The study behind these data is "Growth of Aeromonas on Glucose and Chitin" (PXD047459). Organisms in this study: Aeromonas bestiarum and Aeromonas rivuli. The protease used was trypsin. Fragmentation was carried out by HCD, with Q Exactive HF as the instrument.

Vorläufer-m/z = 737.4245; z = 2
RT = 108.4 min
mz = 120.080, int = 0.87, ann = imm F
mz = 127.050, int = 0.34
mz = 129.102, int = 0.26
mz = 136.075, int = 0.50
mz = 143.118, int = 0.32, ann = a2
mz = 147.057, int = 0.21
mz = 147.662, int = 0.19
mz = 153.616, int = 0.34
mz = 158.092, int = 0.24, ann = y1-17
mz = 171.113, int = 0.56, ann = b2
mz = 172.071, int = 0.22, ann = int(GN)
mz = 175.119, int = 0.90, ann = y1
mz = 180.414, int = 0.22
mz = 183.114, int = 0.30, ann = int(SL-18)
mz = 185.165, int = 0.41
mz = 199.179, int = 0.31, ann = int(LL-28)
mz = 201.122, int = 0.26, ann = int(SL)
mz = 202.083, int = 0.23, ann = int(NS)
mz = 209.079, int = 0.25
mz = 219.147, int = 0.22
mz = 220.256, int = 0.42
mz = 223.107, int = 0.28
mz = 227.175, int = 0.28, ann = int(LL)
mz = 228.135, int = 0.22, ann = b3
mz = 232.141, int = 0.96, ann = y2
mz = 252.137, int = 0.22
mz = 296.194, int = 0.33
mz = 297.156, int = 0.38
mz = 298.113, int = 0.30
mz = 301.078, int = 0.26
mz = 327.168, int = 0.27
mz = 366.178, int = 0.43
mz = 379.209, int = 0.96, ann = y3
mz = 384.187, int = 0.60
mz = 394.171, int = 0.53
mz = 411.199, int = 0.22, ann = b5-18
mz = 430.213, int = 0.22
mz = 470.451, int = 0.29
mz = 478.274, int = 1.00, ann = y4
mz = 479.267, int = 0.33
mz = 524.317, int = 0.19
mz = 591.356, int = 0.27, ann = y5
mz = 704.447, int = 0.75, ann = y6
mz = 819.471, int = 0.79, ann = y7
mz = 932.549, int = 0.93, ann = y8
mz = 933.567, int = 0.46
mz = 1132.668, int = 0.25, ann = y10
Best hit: LGGNSLLDLIVFGR
Probability correct: 0.99
Modified residues: none; Precursor error: -0.5 ppm; Intensity explained: 56%; Source protein: Succinate dehydrogenase flavoprotein subunit (sdhA, A0AAQ3BQ45); Position in protein: 400-413; Measured neutral mass: 1472.834 Da